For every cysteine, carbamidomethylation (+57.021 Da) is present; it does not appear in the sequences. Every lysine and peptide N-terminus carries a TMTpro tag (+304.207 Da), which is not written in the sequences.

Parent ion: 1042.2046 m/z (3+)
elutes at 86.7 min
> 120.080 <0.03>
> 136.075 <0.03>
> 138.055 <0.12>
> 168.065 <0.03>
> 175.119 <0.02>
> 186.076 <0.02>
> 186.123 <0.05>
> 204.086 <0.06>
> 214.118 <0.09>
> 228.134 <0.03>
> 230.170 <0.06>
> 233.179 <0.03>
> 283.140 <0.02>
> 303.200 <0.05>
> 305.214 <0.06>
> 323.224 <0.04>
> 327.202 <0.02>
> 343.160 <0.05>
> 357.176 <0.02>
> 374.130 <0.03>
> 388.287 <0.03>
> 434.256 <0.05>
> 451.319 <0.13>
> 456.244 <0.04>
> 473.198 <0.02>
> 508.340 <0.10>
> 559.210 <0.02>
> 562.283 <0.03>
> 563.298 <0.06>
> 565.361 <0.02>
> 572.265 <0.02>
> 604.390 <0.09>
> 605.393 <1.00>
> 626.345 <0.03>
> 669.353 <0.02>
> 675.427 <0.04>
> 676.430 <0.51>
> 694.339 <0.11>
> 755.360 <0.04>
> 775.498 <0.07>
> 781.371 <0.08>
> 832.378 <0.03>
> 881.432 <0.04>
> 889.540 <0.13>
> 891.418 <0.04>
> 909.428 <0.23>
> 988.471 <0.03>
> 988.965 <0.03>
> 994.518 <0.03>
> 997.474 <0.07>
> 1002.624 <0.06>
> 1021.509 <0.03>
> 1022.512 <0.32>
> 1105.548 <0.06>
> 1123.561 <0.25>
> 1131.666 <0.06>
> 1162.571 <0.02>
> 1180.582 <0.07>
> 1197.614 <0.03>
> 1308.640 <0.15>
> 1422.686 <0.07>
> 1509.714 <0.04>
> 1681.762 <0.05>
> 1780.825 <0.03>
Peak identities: y1 +K at 451.319, y2 +G at 508.340, y3 +P at 605.393, y3(2+) at 303.200, y4 +A at 676.430, y5 +V at 775.498, y6 +N at 889.540, y7 +I at 1002.624, y8 +E at 1131.666, b1 +E at 434.256, b2 +E at 563.298, b3 +M at 694.339, b4 +S at 781.371, b5 +Q at 909.428, b6 +L at 1022.512, b7 +T at 1123.561, b8 +G at 1180.582, b9 +Q at 1308.640, b10 +N at 1422.686, b11 +S at 1509.714, b13 +GD at 1681.762, b14 +V at 1780.825, b5-18 at 891.418, b7-18 at 1105.548, b8-18 at 1162.571, a5 at 881.432, a6 at 994.518, VN-28 internal at 186.123, VN internal at 214.118, IN internal at 228.134, INV internal at 327.202, NVE internal at 343.160, EIN internal at 357.176, NSGD internal at 374.130, NVEI internal at 456.244, tag ion at 305.214
Possible sequences:
1. EEMSQLTGQNSGDVNVEINVAPGK [99%]
Formula: C119[13C]14H220N32[15N]4O47S
Calculated mass: 3123.6003 Da
Mass error: -2.7 ppm
Explained intensity: 80%
Cleavages seen: 21 of 23
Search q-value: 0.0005
Protein match: Keratin, type I cytoskeletal 9 (KRT9, P35527)
Protein positions: 294-317

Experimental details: The biological source of the sample is Homo sapiens. Digestion of the proteins employed trypsin. The instrument in this experiment was Orbitrap Exploris 480; ions were fragmented by HCD.